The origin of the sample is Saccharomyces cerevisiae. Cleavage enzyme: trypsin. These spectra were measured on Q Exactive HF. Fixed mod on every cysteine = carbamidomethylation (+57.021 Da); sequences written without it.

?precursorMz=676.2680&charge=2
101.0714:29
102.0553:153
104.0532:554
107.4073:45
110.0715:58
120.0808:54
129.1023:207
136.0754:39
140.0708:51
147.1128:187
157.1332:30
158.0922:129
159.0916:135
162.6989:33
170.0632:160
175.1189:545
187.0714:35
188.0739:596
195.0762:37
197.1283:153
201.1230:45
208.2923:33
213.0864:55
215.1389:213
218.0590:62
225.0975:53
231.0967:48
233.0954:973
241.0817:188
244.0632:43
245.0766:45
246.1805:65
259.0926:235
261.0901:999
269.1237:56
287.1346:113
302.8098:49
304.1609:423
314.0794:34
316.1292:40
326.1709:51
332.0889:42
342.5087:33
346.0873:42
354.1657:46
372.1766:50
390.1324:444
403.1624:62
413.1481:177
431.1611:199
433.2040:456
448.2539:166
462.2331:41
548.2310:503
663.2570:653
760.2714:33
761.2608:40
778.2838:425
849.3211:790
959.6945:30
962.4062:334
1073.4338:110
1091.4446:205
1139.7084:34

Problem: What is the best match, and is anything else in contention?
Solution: MEELADDDEER (very high)

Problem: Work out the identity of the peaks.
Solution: 102.0553 (Imm-E) | 104.0532 (Imm-M) | 158.0922 (y1-17) | 175.1189 (y1) | 187.0714 (internal AD) | 231.0967 (internal EE-28) | 233.0954 (a2) | 241.0817 (internal EE-18) | 245.0766 (internal DE) | 259.0926 (internal EE) | 261.0901 (b2) | 287.1346 (y2-17) | 304.1609 (y2) | 346.0873 (internal DDD) | 354.1657 (internal EEL-18) | 372.1766 (internal EEL) | 390.1324 (b3) | 433.2040 (y3) | 548.2310 (y4) | 663.2570 (y5) | 760.2714 (y6-18) | 761.2608 (y6-17) | 778.2838 (y6) | 849.3211 (y7) | 962.4062 (y8) | 1073.4338 (y9-18) | 1091.4446 (y9)

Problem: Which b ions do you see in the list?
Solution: b2 and b3.

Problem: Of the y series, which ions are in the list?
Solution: y1, y2, y3, y4, y5, y6, y7, y8 and y9.

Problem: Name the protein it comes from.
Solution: Large ribosomal subunit protein uL18 (RPL5, P26321), residues 208 to 218.

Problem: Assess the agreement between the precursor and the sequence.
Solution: The expected m/z is 676.2695, making the error -2.3 ppm.